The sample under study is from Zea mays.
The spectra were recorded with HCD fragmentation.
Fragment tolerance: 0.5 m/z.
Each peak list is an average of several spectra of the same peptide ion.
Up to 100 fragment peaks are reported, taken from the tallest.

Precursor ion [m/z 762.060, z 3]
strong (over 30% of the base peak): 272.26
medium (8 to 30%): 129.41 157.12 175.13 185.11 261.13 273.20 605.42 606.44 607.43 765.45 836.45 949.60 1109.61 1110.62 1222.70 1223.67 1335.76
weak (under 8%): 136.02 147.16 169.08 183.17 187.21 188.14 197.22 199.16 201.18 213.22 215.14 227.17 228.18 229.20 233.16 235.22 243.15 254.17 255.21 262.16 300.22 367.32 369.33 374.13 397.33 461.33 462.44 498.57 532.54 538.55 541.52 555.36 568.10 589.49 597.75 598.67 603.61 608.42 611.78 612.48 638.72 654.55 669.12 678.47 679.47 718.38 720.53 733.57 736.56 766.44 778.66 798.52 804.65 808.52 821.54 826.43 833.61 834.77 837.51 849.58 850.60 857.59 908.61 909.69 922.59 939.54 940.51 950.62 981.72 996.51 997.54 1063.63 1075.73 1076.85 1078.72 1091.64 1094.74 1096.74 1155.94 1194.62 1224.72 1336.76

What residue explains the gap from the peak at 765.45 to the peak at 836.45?
The separation is 71.00, consistent with alanine (A) at residue mass 71.04.

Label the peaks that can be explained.
157.12: y1-H2O+
175.13: y1+
233.16: a2+
243.15: b2-H2O+
255.21: y2-NH3+
261.13: b2+
272.26: y2+
555.36: b10++
607.43: y5+
608.42: y5+ M+1
678.47: y6+
679.47: y6+ M+1
765.45: y7+
766.44: y7+ M+1
826.43: b7+
836.45: y8+
837.51: y8+ M+1
939.54: b8+
940.51: b8+ M+1
949.60: y9+
950.62: y9+ M+1
996.51: b9+
997.54: b9+ M+1
1091.64: b10-H2O+
1109.61: b10+
1110.62: b10+ M+1
1222.70: b11+
1223.67: b11+ M+1
1335.76: b12+
1336.76: b12+ M+1

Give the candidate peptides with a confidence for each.
1. MEIEADHIGLLLLASAGYDPR: secure, 99%

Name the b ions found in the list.
b2, b7, b8, b9, b10, b11 and b12.

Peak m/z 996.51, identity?
m/z 996.51 is due to b9+, that is, the first 9 residues (MEIEADHIG), charge 1+.

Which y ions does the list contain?
y1, y2, y5, y6, y7, y8 and y9.